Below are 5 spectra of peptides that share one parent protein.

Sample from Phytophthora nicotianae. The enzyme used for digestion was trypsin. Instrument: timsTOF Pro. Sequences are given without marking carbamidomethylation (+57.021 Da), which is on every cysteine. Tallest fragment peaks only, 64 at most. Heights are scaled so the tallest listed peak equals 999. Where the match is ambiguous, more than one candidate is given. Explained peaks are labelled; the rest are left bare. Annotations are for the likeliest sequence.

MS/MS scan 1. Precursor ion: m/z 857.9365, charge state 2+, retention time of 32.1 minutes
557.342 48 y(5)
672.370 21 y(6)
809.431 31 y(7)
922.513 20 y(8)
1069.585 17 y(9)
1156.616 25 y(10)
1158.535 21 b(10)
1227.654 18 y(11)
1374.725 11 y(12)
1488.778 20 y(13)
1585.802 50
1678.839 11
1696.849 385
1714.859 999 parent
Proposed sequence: EPNFASFLHDPTIAR, very high, 99%

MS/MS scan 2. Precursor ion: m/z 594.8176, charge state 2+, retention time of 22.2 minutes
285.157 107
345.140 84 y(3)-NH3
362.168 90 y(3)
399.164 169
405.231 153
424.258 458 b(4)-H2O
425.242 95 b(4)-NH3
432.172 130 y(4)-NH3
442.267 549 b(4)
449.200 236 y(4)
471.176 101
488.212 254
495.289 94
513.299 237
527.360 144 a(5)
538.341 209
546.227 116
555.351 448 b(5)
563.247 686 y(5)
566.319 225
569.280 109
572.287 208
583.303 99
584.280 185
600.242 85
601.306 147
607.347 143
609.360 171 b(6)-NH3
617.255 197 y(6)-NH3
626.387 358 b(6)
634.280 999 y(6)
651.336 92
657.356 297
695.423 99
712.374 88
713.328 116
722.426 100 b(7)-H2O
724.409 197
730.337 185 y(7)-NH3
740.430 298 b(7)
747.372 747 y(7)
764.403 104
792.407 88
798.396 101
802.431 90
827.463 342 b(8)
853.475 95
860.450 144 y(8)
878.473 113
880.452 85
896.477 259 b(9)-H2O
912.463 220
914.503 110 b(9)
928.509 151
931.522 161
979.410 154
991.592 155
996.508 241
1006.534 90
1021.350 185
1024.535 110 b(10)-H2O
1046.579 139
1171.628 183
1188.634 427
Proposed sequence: INTLLANSSQQ, very high, 99%

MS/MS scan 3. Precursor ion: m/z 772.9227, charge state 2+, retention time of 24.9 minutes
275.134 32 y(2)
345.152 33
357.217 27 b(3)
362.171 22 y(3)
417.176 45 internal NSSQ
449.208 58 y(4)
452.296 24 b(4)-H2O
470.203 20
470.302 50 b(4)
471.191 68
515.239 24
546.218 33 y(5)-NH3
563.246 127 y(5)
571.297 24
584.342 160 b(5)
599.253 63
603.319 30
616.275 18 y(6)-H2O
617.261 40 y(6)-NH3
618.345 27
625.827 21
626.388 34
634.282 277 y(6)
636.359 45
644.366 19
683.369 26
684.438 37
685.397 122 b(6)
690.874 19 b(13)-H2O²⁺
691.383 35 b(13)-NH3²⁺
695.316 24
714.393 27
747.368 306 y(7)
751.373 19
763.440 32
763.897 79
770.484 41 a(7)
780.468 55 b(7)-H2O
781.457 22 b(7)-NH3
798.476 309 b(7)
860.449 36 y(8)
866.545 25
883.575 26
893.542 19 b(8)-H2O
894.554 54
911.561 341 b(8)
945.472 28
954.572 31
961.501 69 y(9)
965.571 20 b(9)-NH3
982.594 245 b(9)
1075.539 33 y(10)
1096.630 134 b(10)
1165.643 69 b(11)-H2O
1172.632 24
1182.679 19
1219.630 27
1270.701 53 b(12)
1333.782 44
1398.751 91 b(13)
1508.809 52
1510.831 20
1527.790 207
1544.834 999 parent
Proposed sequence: IDKINTLLANSSQQ, very high, 99%

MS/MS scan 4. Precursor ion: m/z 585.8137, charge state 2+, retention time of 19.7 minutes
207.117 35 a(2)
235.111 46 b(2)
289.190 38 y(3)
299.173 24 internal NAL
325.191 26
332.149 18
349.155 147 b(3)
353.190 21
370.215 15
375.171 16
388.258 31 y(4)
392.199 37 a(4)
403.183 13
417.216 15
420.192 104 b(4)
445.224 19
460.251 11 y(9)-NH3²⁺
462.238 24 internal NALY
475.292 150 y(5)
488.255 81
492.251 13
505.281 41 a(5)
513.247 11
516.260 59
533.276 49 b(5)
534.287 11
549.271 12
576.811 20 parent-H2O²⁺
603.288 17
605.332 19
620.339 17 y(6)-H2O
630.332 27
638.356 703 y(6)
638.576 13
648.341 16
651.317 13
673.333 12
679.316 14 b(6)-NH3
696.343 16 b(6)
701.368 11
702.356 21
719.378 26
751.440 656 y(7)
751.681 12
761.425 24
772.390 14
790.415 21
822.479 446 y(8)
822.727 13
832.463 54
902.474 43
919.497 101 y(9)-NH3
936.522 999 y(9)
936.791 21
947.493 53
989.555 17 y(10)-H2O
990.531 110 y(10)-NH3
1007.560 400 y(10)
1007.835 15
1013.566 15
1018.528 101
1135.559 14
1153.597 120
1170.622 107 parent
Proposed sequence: YANALYSVAAK, very high, 99%

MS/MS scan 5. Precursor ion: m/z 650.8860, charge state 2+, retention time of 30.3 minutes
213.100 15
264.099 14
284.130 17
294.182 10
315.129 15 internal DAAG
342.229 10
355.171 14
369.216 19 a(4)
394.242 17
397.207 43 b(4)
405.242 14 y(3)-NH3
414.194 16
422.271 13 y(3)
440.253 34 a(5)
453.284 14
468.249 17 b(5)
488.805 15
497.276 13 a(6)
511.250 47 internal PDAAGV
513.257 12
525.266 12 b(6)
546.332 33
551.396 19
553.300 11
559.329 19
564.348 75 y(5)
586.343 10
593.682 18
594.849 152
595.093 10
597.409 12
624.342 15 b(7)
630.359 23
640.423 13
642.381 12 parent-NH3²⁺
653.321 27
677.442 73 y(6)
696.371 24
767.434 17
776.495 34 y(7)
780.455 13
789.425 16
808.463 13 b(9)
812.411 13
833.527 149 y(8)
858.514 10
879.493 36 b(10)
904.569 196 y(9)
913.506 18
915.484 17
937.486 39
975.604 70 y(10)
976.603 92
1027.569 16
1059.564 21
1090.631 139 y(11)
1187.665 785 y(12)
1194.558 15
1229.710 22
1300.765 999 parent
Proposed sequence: LPDAAGVIAAFKK, very high, 99%

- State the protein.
  ATP synthase F1, delta subunit (AM587_10004039, W2HKT2).

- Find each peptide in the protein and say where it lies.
  YANALYSVAAK (56-66), EPNFASFLHDPTIAR (87-101), LPDAAGVIAAFKK (134-146), IDKINTLLANSSQQ (218-231), INTLLANSSQQ (221-231).

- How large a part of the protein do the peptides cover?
  23% coverage, from 53 of 231 residues.